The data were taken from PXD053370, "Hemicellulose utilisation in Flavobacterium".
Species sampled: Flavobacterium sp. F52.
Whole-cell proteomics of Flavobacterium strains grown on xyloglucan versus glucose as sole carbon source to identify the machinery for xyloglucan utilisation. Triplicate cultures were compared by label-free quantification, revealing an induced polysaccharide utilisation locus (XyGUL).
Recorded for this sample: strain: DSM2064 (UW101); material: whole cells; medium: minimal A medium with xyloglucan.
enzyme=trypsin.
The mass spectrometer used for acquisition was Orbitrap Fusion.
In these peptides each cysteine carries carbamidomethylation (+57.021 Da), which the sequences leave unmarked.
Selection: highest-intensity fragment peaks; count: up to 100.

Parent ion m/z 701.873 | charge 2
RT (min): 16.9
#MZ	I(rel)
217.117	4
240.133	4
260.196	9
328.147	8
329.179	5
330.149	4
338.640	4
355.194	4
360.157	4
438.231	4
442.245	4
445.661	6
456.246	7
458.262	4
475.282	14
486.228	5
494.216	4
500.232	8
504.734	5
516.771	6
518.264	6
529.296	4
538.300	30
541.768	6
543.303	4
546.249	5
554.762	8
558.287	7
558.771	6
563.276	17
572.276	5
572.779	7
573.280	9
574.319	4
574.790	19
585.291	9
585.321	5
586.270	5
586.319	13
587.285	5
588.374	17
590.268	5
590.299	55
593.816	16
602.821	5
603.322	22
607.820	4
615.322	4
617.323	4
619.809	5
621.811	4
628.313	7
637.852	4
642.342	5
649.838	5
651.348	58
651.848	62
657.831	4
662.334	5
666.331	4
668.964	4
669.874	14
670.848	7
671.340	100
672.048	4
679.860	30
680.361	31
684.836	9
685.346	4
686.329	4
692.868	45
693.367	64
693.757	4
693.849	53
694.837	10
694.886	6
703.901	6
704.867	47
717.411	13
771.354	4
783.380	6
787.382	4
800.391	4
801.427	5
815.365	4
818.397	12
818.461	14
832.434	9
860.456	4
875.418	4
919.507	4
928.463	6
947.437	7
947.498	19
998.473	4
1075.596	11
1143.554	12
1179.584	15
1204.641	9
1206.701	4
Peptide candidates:
1. TPEKETELSQLK (confident)
Formula: C60H103N15O23; Calculated mass: 1401.7351 Da; Explained intensity: 42%; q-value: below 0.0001; Protein: Short-chain dehydrogenase/reductase SDR (NU08_0896, A0A444W2M0); Neutral mass: 1401.731 Da
Matched peaks: 260.196 -> y2, 328.147 -> b3, 329.179 -> internal LSQ, 355.194 -> internal PEK, 438.231 -> b4-H2O, 456.246 -> b4, 458.262 -> y4-NH3, 475.282 -> y4, 529.296 -> y9-H2O++, 538.300 -> y9++, 563.276 -> b10-H2O++, 572.276 -> b10++, 585.291 -> b5, 588.374 -> y5, 593.816 -> y10-H2O++, 602.821 -> y10++, 619.809 -> b11-H2O++, 642.342 -> y11-H2O++, 651.348 -> y11++, 651.848 -> y11++ M+1, 686.329 -> b6, 692.868 -> p-H2O++, 693.367 -> p-NH3++, 717.411 -> y6, 787.382 -> a7, 801.427 -> y7-NH3, 815.365 -> b7, 818.461 -> y7, 928.463 -> b8, 947.498 -> y8, 998.473 -> b9-NH3, 1075.596 -> y9, 1143.554 -> b10, 1204.641 -> y10